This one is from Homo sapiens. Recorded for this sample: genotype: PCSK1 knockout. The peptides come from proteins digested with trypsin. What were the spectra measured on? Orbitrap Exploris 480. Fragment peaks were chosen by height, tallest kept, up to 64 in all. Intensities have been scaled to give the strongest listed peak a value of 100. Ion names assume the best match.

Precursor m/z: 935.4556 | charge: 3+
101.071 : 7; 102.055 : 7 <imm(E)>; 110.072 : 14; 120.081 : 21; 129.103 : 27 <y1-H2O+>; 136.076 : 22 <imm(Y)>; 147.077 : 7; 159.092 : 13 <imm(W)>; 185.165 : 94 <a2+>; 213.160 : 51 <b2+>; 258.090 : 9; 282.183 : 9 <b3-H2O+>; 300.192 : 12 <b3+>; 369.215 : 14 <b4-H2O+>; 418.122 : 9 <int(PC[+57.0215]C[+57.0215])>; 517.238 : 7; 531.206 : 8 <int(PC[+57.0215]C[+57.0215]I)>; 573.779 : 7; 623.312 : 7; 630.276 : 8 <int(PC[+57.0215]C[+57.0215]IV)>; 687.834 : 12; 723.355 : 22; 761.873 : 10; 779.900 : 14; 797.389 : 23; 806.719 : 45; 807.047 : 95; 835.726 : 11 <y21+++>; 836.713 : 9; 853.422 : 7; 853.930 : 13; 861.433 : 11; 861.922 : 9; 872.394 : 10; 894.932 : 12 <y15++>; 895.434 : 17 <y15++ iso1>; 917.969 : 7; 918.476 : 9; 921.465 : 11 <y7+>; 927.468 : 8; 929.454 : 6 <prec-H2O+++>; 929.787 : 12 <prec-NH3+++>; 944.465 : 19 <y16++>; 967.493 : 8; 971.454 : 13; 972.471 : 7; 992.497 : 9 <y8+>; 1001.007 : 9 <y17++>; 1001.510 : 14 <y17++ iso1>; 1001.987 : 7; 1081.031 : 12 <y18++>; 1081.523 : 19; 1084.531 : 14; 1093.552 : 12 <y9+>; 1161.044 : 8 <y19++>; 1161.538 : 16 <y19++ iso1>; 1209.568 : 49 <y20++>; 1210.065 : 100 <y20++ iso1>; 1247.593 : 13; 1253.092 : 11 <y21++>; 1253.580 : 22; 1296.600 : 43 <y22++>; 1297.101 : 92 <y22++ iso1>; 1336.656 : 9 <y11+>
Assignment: LVSSPC[+57.0215]C[+57.0215]IVTSTYGWTANMERIMK
Certainty: near certain, 99%
Modifications: carbamidomethylation on C6 and carbamidomethylation on C7; Calculated mass: 2803.3165 Da; Error: +10.1 ppm; Matched intensity: 61%; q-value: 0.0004; Protein: Heat shock protein HSP 90-beta (HSP90AB1, P08238); Observed mass: 2803.345 Da; Order taken from the database: L1-V2, T10-Y13, G14-W15, N18-K24